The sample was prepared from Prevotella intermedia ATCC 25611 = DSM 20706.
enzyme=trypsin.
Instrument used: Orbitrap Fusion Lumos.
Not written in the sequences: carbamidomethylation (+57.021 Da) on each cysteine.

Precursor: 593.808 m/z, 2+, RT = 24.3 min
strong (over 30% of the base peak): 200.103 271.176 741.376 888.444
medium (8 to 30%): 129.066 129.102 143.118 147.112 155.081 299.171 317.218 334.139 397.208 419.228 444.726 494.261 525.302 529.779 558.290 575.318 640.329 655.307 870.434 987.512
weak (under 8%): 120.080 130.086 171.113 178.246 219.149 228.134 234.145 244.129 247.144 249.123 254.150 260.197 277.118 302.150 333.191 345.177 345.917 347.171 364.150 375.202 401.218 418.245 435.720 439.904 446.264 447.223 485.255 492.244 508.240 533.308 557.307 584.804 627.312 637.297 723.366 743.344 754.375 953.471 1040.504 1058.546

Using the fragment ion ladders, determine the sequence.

Precursor at m/z 593.808 and 2+, hence neutral mass 1185.601 Da.

y ladder (C-terminus first), start = water + proton (19.018):
y1 147.112: +128.094 = K
y2 234.145: +87.033 = S
y3 397.208: +163.063 = Y
y4 525.302: +128.094 = K
y5 640.329: +115.027 = D
y6 741.376: +101.047 = T
y7 888.444: +147.068 = F
y8 987.512: +99.068 = V
y9 1058.546: +71.034 = A
From the end of the y ladder to the whole peptide (MH+): 128.06 = tentatively Q, or A + G, order unknown

b series, read from the N-terminus, beginning at a proton (1.007):
b? 129.066: +128.059 = tentatively Q, or A + G, order unknown
b? 200.103: +71.037 = A
b? 299.171: +99.068 = V
b? 953.471: +654.300 = a stretch that the mass alone does not identify
b? 1040.504: +87.033 = S
Step from the final b ion to the whole peptide (MH+ - H2O): 128.09 = K

Combined: [128.059 Da]AVFTDKYSK. These steps give only the mass of each gap.

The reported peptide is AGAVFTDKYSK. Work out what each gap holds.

128.059 = AG (calculated 128.059)
Its calculated mass is 1185.603 Da, and the precursor gives 1185.601.

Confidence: confident
Ions assigned:
147.112  y1
234.145  y2
397.208  y3
525.302  y4
640.329  y5
741.376  y6
888.444  y7
444.726  y7++
987.512  y8
494.261  y8++
1058.546  y9
529.779  y9++
558.290  y10++
129.066  b2
200.103  b3
299.171  b4
953.471  b9
1040.504  b10
129.102  y1-H2O
130.086  y1-NH3
723.366  y6-H2O
870.434  y7-H2O
435.720  y7-H2O++
485.255  y8-H2O++
271.176  a4
584.804  p-H2O++
143.118  internal-AV-CO
171.113  internal-AV
219.149  internal-VF-CO
228.134  internal-GAV
244.129  internal-DK
247.144  internal-VF
249.123  internal-FT
345.177  internal-TDK
364.150  internal-FTD
375.202  internal-GAVF
419.228  internal-AVFT
492.244  internal-FTDK
508.240  internal-TDKY
120.080  imm(F)